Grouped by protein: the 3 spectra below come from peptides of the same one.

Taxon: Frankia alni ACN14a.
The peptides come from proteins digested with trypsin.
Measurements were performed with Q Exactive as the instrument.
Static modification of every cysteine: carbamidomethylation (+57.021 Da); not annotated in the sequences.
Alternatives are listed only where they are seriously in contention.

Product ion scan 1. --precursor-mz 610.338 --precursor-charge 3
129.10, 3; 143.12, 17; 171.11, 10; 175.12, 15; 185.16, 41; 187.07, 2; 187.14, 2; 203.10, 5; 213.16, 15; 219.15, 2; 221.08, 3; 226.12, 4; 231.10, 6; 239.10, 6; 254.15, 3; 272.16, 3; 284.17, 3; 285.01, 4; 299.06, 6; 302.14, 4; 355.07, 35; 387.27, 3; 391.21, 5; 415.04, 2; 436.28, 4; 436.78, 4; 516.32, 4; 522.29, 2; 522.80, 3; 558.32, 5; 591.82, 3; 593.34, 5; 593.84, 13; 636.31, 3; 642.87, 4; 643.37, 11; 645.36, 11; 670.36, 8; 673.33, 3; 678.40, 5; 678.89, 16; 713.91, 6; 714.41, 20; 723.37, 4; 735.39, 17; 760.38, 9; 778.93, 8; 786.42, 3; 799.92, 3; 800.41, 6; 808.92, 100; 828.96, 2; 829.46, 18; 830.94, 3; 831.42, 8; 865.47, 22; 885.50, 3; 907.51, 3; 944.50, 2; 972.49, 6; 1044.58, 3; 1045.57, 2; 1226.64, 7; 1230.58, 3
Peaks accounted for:
  175.12 y1 +R
  387.27 y3 +IV
  516.32 y4 +E
  645.36 y5 +E
  760.38 y6 +D
  831.42 y7 +A
  944.50 y8 +L
  1226.64 y11 +PGQ
  735.39 y13++ +SR
  808.92 y14++ +F
  865.47 y15++ +L
  213.16 b2 +VL
  885.50 b8
  799.92 y14-H2O++
  800.41 y14-NH3++
  185.16 a2
  187.07 int AD
  391.21 int FSR
Proposed peptide: VLFSRPGQLADEEIVR (confidence 0.99)

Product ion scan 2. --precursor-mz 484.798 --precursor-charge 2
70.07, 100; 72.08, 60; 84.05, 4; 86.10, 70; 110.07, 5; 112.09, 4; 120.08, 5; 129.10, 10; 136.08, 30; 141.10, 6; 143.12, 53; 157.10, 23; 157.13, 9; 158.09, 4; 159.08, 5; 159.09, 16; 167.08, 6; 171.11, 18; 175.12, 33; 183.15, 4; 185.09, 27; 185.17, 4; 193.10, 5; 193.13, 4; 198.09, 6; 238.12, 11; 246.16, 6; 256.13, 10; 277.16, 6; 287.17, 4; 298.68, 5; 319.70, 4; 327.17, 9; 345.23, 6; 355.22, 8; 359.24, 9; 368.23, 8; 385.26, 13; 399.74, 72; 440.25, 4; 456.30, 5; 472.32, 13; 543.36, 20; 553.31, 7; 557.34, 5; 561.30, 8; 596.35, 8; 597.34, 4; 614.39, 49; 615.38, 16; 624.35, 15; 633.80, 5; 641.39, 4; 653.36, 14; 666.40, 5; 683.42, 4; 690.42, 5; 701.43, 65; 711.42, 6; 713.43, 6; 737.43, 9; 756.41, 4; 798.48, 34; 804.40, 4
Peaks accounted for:
  175.12 y1 +R
  246.16 y2 +A
  359.24 y3 +L
  472.32 y4 +L
  543.36 y5 +A
  614.39 y6 +A
  701.43 y7 +S
  798.48 y8 +P
  399.74 y8++
  171.11 b2 +AV
  158.09 y1-NH3
  683.42 y7-H2O
  143.12 a2
  157.10 int PS-CO
  159.08 int SA
  167.08 int PS-H2O
  185.09 int PS
  238.12 int PSA-H2O
  256.13 int PSA
  327.17 int PSAA
  440.25 int PSAAL
  70.07 Imm-P
  72.08 Imm-V
  86.10 Imm-L/I
  112.09 Imm-R-NH3
Proposed peptide: AVPSAALLAR (confidence 0.99)
Probable co-eluting peptide: APGRLEIVGTAPLR (3+, m/z 483.96): y3 385.26, y5 557.34, b6 624.35, y7 713.43, b7 737.43

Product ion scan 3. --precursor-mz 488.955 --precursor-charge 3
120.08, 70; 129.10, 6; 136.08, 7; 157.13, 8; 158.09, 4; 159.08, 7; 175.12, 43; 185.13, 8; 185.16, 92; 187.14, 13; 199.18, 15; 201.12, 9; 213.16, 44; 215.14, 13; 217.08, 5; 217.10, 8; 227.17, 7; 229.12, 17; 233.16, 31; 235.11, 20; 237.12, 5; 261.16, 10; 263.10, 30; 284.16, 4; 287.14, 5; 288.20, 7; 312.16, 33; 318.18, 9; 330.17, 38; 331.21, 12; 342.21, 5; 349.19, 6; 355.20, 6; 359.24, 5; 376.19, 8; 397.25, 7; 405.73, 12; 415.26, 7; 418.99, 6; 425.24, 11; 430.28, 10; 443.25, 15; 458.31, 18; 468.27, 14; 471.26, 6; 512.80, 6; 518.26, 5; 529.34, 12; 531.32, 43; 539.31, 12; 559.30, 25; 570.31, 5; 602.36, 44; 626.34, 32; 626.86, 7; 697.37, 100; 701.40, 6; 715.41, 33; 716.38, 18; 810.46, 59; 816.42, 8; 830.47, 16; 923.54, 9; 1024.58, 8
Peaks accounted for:
  175.12 y1 +R
  331.21 y3 +GV
  468.27 y4 +H
  539.31 y5 +A
  626.34 y6 +S
  697.37 y7 +A
  349.19 y7++
  810.46 y8 +I
  405.73 y8++
  923.54 y9 +L
  1024.58 y10 +T
  512.80 y10++
  570.31 y11++ +D
  626.86 y12++ +L
  213.16 b2 +VL
  158.09 y1-NH3
  185.16 a2
  312.16 int LDT-H2O
  330.17 int LDT
  443.25 int LLDT
Proposed peptide: VLLDTLIASAHGVR (confidence 0.99)
Probable co-eluting peptide: SAITYIDGDAGILR (3+, m/z 488.93): b2 159.08, y2 288.20, y4 458.31, y5 529.34, y7 701.40, y8 816.42

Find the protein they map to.
RNA-binding protein (FRAAL5101, Q0RFK2).

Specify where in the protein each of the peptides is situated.
VLLDTLIASAHGVR (246-259), VLFSRPGQLADEEIVR (378-393), AVPSAALLAR (424-433).

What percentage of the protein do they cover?
That is 40 of 436 residues, so 9%.